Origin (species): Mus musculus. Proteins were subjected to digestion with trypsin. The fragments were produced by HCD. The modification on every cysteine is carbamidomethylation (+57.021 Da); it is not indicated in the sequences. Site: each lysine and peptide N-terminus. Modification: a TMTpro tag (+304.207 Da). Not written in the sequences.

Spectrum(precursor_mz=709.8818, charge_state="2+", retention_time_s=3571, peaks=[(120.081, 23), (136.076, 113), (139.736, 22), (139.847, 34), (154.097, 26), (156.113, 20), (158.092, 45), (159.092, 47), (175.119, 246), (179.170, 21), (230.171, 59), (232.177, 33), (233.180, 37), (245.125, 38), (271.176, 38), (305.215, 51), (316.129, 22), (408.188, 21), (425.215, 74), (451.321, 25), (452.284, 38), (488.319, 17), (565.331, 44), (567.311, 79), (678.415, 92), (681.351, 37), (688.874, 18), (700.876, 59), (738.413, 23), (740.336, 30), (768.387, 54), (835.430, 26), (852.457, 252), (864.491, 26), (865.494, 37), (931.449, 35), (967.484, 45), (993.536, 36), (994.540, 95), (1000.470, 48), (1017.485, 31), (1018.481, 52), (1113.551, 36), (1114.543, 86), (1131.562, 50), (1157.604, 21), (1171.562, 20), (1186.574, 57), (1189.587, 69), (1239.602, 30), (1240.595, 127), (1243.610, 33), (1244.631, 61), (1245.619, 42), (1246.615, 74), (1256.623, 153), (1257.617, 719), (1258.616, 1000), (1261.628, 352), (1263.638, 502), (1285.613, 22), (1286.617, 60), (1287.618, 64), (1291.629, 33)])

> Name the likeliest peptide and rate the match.
FDNSYSLLR
Certainty: 99%

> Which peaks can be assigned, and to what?
175.119 is y1; 488.319 is y4; 738.413 is y6; 852.457 is y7; 967.484 is y8; 452.284 is b1; 567.311 is b2; 681.351 is b3; 768.387 is b4; 931.449 is b5; 1018.481 is b6; 1131.562 is b7; 158.092 is y1-NH3; 271.176 is y2-NH3; 835.430 is y7-NH3; 1000.470 is b6-H2O; 1113.551 is b7-H2O; 1114.543 is b7-NH3; 700.876 is p-H2O^2; 120.081 is F immonium; 136.076 is Y immonium; 305.215 is tag ion

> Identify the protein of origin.
Protein TMED8 (Tmed8, Q3UHI4), residues 306 to 314.

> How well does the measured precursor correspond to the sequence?
The calculated m/z equals 709.8836; accordingly, the error equals -2.5 ppm.

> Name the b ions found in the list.
b1, b2, b3, b4, b5, b6 and b7.

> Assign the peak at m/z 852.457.
m/z 852.457 corresponds to y7, i.e. the last 7 residues (NSYSLLR), charge 1+.